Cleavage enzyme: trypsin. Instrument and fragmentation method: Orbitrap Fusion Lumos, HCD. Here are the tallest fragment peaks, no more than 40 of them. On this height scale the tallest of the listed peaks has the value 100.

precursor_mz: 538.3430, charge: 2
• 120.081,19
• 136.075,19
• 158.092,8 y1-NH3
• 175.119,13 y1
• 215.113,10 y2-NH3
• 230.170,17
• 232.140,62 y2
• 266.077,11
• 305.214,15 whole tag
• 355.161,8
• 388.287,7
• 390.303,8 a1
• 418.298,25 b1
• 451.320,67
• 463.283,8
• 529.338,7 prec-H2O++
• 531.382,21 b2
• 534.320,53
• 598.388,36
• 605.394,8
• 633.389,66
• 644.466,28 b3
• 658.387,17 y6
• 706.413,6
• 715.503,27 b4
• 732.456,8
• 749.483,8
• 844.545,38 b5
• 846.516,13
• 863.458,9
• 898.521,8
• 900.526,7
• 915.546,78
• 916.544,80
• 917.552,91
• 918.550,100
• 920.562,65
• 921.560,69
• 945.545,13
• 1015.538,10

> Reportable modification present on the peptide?
Yes, the peptide bears a TMTpro tag on the N-terminus.

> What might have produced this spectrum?
(+304.21)-ILLAEGR - near certain, 99%